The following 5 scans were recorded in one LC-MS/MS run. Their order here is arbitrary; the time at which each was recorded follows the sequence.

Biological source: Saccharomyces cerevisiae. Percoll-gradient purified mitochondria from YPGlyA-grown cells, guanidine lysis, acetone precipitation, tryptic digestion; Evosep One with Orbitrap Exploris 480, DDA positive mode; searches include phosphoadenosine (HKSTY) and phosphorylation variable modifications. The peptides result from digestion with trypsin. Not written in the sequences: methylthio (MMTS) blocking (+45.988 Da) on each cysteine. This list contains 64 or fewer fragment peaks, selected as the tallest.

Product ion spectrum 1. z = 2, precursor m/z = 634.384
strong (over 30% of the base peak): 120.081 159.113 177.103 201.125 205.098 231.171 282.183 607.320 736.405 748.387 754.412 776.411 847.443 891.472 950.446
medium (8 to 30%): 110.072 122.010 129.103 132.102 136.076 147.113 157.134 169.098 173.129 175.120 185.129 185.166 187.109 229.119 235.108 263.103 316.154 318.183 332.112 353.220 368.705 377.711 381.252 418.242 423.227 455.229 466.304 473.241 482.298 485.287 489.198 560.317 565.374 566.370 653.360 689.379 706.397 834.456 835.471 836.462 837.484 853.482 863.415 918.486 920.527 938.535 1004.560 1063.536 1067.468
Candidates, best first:
1. IAPALVTGNTVVL (secure)
Ions assigned:
y1: 132.102
a2: 157.134
b2: 185.129
y2: 231.171
b3: 282.183
b4: 353.220
b5: 466.304
b6: 565.374
b9: 837.484
b10-18: 920.527
b10: 938.535
RT: 70.5 min

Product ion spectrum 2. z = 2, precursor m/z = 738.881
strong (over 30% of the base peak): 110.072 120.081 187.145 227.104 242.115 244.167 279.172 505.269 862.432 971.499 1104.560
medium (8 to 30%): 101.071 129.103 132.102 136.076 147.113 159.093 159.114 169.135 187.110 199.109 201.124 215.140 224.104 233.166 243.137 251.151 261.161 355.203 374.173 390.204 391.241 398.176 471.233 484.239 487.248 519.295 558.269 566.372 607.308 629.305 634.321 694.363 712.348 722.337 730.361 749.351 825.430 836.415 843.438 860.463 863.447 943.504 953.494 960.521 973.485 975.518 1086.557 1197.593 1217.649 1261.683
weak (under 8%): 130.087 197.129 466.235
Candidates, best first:
1. GTTIELIDDQFPK (secure)
Ions assigned:
Q immonium: 101.071
F immonium: 120.081
y1-18: 129.103
y1-17: 130.087
y1: 147.113
b3-18: 242.115
y2: 244.167
b4-18: 355.203
b5-18: 484.239
y4: 519.295
y5: 634.321
y6: 749.351
b8-18: 825.430
y7: 862.432
y8: 975.518
y9-18: 1086.557
y9: 1104.560
y10: 1217.649
RT: 59.0 min

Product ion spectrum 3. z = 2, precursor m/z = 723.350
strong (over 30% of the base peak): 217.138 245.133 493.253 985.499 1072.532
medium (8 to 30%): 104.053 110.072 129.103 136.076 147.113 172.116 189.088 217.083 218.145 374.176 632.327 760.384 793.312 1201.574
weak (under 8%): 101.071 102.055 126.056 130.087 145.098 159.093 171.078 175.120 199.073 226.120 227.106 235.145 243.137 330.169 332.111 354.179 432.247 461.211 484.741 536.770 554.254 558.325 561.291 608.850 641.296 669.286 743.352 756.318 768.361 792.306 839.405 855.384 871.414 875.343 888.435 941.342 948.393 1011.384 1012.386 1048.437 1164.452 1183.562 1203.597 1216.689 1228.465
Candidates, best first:
1. MIESPQQAEDVAK (secure)
Ions assigned:
Q immonium: 101.071
E immonium: 102.055
M immonium: 104.053
y1-18: 129.103
y1-17: 130.087
y1: 147.113
int(ES-28): 189.088
int(ES-18): 199.073
int(ES): 217.083
a2: 217.138
int(PQ): 226.120
int(IE): 243.137
b2: 245.133
int(IES): 330.169
int(PQQ): 354.179
b3: 374.176
y4: 432.247
b4: 461.211
y9-17(2+): 484.741
y9(2+): 493.253
y10(2+): 536.770
y5: 561.291
y6: 632.327
int(PQQAED): 669.286
y7: 760.384
y8-17: 871.414
y9: 985.499
y10: 1072.532
y11-18: 1183.562
y11: 1201.574
RT: 26.4 min

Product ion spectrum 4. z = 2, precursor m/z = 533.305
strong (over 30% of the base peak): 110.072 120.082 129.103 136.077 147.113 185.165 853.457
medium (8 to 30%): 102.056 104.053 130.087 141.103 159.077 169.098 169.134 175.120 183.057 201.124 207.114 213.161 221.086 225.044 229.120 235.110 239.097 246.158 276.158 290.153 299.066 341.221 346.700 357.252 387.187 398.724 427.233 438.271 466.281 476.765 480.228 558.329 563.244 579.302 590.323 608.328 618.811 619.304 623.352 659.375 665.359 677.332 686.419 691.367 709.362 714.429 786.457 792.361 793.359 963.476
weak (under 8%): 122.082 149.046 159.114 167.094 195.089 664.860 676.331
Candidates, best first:
1. IVGHNSTPLK (secure)
Ions assigned:
H immonium: 110.072
y1-18: 129.103
y1-17: 130.087
y1: 147.113
a2: 185.165
b2: 213.161
y3: 357.252
y7(2+): 398.724
y8(2+): 427.233
y9(2+): 476.765
y6: 659.375
b7: 709.362
y8: 853.457
RT: 26.9 min

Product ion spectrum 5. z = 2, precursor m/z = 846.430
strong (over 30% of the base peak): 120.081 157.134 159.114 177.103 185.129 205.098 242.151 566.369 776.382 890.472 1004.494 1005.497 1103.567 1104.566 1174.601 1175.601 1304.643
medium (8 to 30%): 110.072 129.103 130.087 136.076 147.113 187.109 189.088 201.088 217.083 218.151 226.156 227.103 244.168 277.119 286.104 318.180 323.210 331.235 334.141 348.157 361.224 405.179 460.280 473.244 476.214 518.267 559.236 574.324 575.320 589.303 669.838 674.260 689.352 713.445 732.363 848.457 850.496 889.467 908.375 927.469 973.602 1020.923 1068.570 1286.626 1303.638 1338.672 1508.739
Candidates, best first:
1. ALGFEAVDISDNELAK (secure)
Ions assigned:
F immonium: 120.081
y1-18: 129.103
y1-17: 130.087
y1: 147.113
a2: 157.134
b2: 185.129
y2: 218.151
b3: 242.151
int(LGF): 318.180
y3: 331.235
int(GFE): 334.141
int(FEA): 348.157
int(GFEA): 405.179
y4: 460.280
b5: 518.267
y5: 574.324
b6: 589.303
y6: 689.352
y7: 776.382
y8: 889.467
y9: 1004.494
y10: 1103.567
y11: 1174.601
y12-17: 1286.626
y12: 1303.638
RT: 60.3 min